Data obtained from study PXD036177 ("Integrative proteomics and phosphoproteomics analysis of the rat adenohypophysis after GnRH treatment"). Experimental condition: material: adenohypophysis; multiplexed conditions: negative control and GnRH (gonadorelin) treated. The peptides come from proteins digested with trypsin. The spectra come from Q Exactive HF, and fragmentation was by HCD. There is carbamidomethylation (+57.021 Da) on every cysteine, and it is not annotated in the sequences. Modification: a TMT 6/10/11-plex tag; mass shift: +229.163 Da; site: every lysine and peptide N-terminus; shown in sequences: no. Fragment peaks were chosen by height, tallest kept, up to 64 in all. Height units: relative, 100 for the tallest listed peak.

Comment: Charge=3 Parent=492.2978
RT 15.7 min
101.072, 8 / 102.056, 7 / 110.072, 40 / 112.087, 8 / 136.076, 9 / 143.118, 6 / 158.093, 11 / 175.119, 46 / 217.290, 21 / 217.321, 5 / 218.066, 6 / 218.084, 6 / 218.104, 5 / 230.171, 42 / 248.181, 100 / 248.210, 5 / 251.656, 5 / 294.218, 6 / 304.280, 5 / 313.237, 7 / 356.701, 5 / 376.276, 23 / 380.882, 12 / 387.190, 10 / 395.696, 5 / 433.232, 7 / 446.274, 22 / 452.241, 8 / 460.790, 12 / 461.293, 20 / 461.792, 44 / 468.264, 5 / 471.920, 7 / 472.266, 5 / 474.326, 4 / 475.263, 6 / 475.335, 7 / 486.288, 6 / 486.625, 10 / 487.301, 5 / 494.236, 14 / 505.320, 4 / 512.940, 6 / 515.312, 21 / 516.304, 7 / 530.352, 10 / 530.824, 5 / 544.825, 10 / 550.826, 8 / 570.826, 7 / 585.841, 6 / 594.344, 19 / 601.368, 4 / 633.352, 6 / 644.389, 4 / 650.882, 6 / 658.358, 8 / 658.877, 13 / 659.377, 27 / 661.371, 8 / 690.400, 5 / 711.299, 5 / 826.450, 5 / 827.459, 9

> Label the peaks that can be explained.
175.119 -> y1; 446.274 -> y4; 294.218 -> b1 2+; 515.312 -> b5 2+; 550.826 -> b6 2+; 594.344 -> b7 2+; 650.882 -> b8 2+; 158.093 -> y1-NH3; 486.288 -> prec-H2O 3+; 486.625 -> prec-NH3 3+; 112.087 -> immonium R-NH3; 230.171 -> whole tag

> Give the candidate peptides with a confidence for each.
{"KVNNDASLR": "high, 95%"}

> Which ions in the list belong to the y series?
y1 and y4.

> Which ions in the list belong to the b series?
b1, b5, b6, b7 and b8.